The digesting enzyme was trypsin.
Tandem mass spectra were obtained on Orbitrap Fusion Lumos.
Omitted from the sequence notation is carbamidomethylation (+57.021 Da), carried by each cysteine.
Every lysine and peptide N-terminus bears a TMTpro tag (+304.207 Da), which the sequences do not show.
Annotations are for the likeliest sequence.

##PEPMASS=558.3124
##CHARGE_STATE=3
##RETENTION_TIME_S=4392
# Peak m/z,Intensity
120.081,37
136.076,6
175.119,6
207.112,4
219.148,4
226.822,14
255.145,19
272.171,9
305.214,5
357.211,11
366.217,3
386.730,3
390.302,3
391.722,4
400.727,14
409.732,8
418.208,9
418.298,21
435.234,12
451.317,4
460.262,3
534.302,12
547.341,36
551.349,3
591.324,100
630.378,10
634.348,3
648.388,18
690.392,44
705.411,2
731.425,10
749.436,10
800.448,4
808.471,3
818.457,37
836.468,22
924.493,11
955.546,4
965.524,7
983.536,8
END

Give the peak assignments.
175.119 → y1 +R
272.171 → y2 +P
435.234 → y3 +Y
534.302 → y4 +V
591.324 → y5 +G
690.392 → y6 +V
924.493 → y8 +SF
418.298 → b1 +L
547.341 → b2 +E
648.388 → b3 +T
749.436 → b4 +T
836.468 → b5 +S
983.536 → b6 +F
255.145 → y2-NH3
418.208 → y3-NH3
630.378 → b3-H2O
731.425 → b4-H2O
818.457 → b5-H2O
965.524 → b6-H2O
390.302 → a1
808.471 → a5
955.546 → a6
120.081 → immonium F
136.076 → immonium Y
305.214 → intact tag

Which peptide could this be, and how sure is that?
LETTSFVGVYPR - 0.99

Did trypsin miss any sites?
Zero.

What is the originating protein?
Uncharacterized protein (Bd2726, Q6MJP4), residues 206 to 217.

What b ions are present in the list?
b1, b2, b3, b4, b5 and b6.